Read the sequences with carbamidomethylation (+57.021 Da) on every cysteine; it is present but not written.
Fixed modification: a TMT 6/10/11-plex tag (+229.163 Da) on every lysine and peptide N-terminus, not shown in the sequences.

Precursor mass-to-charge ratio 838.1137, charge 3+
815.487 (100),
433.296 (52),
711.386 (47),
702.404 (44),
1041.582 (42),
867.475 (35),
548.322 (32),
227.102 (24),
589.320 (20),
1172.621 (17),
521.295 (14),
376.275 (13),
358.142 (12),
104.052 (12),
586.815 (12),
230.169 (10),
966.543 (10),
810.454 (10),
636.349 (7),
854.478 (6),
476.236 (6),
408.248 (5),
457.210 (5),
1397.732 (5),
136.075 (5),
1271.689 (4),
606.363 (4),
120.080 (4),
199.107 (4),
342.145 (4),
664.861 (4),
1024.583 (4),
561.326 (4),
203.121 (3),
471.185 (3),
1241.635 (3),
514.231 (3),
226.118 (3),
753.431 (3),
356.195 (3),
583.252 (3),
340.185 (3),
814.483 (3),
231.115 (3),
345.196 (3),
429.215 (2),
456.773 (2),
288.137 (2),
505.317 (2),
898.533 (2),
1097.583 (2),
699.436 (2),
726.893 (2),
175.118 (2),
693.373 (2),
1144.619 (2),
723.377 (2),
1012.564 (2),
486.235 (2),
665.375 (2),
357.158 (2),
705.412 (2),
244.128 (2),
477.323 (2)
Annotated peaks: 104.052 -> imm M; 136.075 -> imm Y; 199.107 -> int PE-CO; 203.121 -> int MV-CO; 226.118 -> int VGS-H2O; 227.102 -> int PE; 230.169 -> cleaved tag; 231.115 -> int MV; 244.128 -> int VGS; 288.137 -> int MVG; 340.185 -> int LPE; 345.196 -> b1; 356.195 -> y4++; 358.142 -> int PEM; 376.275 -> y1; 433.296 -> y2; 457.210 -> int PEMV; 476.236 -> b2; 514.231 -> int PEMVG; 548.322 -> y3; 561.326 -> a3; 589.320 -> b3; 693.373 -> y4-H2O; 702.404 -> b4; 711.386 -> y4; 723.377 -> y18+++; 810.454 -> y5; 815.487 -> b5; 867.475 -> y6; 966.543 -> y7; 1041.582 -> b7; 1097.583 -> y8; 1172.621 -> b8; 1241.635 -> y10; 1271.689 -> b9; 1397.732 -> b11-H2O
Shortlist:
1. DMIILPEMVGSMVGVYN[Deamidated]GK (near certain, 99%)
Monoisotopic mass: 2511.3193 Da | Error: -0.0 ppm | Share of listed intensity explained: 84% | Backbone bonds with an ion: 16 of 18 | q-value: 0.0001 | Precursor neutral mass: 2511.319 Da | Order not shown by the fragments: P6-E7, G10-S11

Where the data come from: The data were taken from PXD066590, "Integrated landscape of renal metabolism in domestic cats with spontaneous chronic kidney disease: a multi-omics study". Source organism: Felis catus. Sample details: material: kidney cortex. The protease here was trypsin. Spectra were acquired on Orbitrap Fusion Lumos.